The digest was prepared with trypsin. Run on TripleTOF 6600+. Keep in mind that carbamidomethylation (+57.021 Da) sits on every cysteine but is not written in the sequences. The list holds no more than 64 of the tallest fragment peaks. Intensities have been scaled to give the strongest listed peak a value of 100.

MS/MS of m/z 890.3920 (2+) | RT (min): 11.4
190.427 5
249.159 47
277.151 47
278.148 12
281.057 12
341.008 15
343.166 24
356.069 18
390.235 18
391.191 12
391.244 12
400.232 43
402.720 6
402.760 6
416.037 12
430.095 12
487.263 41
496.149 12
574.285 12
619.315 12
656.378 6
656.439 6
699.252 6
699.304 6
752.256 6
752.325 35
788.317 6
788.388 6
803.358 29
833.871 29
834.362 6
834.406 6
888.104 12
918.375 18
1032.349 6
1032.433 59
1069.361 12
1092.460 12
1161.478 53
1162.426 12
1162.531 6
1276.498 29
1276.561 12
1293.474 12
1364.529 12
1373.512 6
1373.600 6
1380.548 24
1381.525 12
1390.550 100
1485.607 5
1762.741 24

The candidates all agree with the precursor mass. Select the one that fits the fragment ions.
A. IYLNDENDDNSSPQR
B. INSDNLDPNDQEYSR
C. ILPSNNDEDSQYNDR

Best fit: A
Matched b and y ions per candidate: 15 for A, 0 for B and 0 for C.

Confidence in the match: 99%
Ion assignments: 249.159 (a2), 277.151 (b2), 390.235 (b3), 400.232 (y3), 487.263 (y4), 574.285 (y5), 619.315 (b5), 752.325 (y13 2+), 803.358 (y7), 918.375 (y8), 1032.433 (y9), 1092.460 (b9), 1161.478 (y10), 1276.498 (y11), 1373.512 (y12-NH3), 1380.548 (b12), 1390.550 (y12), 1485.607 (y13-H2O)